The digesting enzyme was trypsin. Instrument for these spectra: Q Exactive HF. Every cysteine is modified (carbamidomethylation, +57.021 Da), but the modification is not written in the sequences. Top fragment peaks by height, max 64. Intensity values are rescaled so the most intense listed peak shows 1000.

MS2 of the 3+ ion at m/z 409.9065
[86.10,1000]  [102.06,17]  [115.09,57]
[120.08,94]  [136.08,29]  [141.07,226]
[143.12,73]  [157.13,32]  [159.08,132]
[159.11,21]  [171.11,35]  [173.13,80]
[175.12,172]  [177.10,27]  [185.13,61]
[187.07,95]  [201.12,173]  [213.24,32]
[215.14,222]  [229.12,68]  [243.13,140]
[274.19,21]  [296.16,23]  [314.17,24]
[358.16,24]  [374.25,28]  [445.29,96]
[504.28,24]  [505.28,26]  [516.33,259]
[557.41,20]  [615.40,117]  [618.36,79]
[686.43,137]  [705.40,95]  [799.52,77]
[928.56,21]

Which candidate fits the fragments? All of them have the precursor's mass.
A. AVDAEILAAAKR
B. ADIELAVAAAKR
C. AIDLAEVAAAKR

Pick B, ADIELAVAAAKR.

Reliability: firm
Labelled peaks: 86.10 immonium L/I | 102.06 immonium E | 143.12 internal AV-CO | 157.13 internal LA-CO | 159.08 a2 | 171.11 internal AV | 175.12 y1 | 185.13 internal LA | 187.07 b2 | 201.12 internal DI-CO | 215.14 internal IE-CO | 229.12 internal DI | 243.13 internal IE | 296.16 internal ELA-H2O | 314.17 internal ELA | 358.16 internal DIE | 374.25 y3 | 445.29 y4 | 516.33 y5 | 615.40 y6 | 686.43 y7 | 799.52 y8 | 928.56 y9